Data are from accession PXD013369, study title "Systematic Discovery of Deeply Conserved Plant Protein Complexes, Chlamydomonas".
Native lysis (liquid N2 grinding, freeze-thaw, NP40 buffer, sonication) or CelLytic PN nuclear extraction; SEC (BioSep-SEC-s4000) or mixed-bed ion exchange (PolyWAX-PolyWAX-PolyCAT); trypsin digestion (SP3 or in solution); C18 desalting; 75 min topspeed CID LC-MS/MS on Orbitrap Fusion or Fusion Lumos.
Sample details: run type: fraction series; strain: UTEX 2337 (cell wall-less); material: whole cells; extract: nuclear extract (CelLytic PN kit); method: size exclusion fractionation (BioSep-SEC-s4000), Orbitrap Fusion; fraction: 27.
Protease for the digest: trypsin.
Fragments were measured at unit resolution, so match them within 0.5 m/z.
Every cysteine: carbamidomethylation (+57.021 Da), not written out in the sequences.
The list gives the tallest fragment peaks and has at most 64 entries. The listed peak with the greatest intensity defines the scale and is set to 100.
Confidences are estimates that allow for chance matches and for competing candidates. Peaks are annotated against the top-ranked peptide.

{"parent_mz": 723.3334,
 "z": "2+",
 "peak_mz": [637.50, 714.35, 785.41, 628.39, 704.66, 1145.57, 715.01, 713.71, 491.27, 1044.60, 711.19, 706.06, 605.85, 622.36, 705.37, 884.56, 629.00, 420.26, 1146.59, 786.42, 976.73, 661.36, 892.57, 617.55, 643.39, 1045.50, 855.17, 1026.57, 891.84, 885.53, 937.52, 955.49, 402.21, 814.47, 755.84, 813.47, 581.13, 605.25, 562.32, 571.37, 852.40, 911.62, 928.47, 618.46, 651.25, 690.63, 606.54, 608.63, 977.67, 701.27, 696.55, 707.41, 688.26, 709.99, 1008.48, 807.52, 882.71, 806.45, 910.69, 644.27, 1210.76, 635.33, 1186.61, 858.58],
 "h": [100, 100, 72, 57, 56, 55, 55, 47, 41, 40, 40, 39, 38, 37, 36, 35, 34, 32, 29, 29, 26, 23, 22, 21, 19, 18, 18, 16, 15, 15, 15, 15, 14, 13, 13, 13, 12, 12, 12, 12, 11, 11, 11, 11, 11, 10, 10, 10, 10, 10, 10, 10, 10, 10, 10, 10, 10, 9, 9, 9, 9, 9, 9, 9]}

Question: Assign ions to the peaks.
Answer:
- 420.26: y3 +CLK
- 491.27: y4 +A
- 622.36: y5 +M
- 785.41: y6 +Y
- 884.56: y7 +V
- 1044.60: y8 +C
- 1145.57: y9 +T
- 637.50: y10++ +Q
- 402.21: b4
- 562.32: b5 +C
- 661.36: b6 +V
- 955.49: b8 +YM
- 1026.57: b9 +A
- 1186.61: b10 +C
- 643.39: b6-H2O
- 806.45: b7-H2O
- 937.52: b8-H2O
- 1008.48: b9-H2O
- 714.35: parent-H2O++
- 786.42: y6 isotope
- 885.53: y7 isotope
- 1045.50: y8 isotope
- 1146.59: y9 isotope

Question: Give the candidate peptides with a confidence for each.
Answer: TAQTCVYMACLK
Confidence: 0.99

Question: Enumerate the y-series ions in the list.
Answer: y3, y4, y5, y6, y7, y8, y9 and y10.